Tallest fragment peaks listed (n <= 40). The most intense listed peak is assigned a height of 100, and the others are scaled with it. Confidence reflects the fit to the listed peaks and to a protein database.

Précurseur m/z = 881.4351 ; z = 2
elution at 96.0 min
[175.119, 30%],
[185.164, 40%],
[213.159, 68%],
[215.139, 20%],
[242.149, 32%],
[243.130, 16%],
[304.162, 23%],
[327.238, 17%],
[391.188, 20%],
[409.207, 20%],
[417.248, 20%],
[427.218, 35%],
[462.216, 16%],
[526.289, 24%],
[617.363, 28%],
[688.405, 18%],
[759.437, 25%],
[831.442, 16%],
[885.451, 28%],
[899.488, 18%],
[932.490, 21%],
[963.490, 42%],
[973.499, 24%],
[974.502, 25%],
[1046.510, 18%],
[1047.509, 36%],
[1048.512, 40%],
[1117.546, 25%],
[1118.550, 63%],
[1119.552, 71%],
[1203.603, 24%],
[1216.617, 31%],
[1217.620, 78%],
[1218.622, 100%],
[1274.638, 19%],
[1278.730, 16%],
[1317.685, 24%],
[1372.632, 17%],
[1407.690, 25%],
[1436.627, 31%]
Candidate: VLLDDDQGM(+15.99)AASLIER [0.50]; else VLLDDDQGM(+15.99)AASLLER [0.50]
Neutral mass: 1760.856 Da
Fragment annotation, assuming the first:
m/z 175.119: y1
m/z 185.164: a2
m/z 213.159: b2
m/z 304.162: y2
m/z 417.248: y3
m/z 617.363: y5
m/z 688.405: y6
m/z 759.437: y7
m/z 963.490: y9
m/z 1372.632: y13-CH4SO
m/z 1436.627: y13

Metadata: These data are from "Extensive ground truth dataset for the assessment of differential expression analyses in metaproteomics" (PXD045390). Proteins were subjected to digestion with trypsin. The mass spectrometer used was Orbitrap Exploris 480, with HCD as the fragmentation method.